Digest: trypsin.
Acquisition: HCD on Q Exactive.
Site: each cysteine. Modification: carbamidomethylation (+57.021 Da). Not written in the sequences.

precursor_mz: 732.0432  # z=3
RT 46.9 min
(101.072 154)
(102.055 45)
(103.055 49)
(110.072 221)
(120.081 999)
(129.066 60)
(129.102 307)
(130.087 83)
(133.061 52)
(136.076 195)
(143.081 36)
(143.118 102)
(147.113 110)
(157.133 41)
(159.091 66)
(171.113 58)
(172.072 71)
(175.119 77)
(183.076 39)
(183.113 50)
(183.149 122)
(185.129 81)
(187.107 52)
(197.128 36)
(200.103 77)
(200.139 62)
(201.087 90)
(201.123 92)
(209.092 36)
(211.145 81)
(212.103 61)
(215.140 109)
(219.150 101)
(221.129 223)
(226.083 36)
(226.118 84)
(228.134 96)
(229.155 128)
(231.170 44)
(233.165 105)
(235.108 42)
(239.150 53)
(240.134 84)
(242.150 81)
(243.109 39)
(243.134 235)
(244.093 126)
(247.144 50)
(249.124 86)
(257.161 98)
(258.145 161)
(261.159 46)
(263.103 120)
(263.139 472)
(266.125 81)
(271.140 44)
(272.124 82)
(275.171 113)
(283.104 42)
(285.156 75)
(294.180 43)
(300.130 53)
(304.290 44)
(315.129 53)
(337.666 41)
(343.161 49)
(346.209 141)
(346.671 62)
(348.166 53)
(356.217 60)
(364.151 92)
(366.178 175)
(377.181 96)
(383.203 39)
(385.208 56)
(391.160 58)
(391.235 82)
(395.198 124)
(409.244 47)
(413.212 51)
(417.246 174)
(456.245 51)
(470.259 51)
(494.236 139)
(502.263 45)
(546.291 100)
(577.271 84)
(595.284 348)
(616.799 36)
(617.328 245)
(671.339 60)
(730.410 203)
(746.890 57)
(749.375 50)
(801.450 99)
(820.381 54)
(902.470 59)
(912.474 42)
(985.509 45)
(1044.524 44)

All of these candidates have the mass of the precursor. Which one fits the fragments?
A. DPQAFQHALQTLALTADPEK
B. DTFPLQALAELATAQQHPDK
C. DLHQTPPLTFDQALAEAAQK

Candidate C.

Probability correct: 99%
What each peak is: immonium Q 101.07, immonium E 102.06, immonium H 110.07, immonium F 120.08, y1-H2O 129.10, y1-NH3 130.09, AA internal 143.08, y1 147.11, AL-CO internal 157.13, AE-H2O internal 183.08, PL-CO internal 183.15, AL internal 185.13, LT-H2O internal 197.13, QA internal 200.10, AE internal 201.09, a2 201.12, PL internal 211.15, LT internal 215.14, TF-CO internal 221.13, FD-CO internal 235.11, DQ internal 244.09, TF internal 249.12, y2-H2O 257.16, y2-NH3 258.15, FD internal 263.10, HQ internal 266.13, AAQ internal 271.14, AEA internal 272.12, y2 275.17, DQA internal 315.13, b6-H2O^2 337.67, AEAA internal 343.16, y3 346.21, b6^2 346.67, b3-H2O 348.17, TFD internal 364.15, b3 366.18, ALAE internal 385.21, FDQ internal 391.16, b7^2 395.20, TPPL internal 409.24, y4 417.25, b4 494.24, b9^2 502.26, y5 546.29, b5-H2O 577.27, b5 595.28, y6 617.33, PPLTFD internal 671.34, y7 730.41, y8 801.45, b8 902.47, y9-NH3 912.47, b9-H2O 985.51, y10 1044.52